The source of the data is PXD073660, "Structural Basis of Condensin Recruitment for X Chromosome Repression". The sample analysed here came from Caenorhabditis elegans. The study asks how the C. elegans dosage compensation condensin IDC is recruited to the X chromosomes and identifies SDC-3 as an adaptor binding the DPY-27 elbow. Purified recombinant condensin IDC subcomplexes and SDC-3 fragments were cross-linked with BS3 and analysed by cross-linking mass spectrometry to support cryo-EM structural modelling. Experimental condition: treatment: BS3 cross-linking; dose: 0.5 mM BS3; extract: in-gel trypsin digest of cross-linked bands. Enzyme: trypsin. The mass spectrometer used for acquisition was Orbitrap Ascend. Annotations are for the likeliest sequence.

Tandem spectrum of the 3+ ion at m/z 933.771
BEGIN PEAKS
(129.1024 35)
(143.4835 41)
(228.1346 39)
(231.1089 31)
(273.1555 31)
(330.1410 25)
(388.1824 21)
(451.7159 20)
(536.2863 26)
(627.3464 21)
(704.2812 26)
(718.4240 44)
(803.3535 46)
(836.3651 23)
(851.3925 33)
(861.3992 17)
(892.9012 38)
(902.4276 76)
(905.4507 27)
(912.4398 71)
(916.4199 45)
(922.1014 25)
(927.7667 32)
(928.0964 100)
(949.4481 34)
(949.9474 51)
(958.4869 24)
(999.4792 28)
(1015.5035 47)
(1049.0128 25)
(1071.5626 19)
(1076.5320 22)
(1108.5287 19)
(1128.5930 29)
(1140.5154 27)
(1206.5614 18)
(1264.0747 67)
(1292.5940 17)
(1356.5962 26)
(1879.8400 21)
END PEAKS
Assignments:
- 536.2863: y4
- 851.3925: y7
- 1140.5154: y10
- 1356.5962: y12
- 836.3651: y15²⁺
- 892.9012: y16²⁺
- 949.4481: y17²⁺
- 1206.5614: y22²⁺
- 1264.0747: y23²⁺
- 273.1555: b2
- 388.1824: b3
- 704.2812: b6
- 803.3535: b7
- 902.4276: b8
- 451.7159: b8²⁺
- 1015.5035: b9
- 1128.5930: b10
- 129.1024: y1-H2O
- 1292.5940: y12-CH4SO
- 912.4398: prec-CH4SO³⁺
- 927.7667: prec-H2O³⁺
- 928.0964: prec-NH3³⁺
- 228.1346: internal LN
- 949.9474: y17²⁺+i
Leading candidate: SK(cam)DSNDVVILNSNSESTTGEENKM(ox)K (long shot)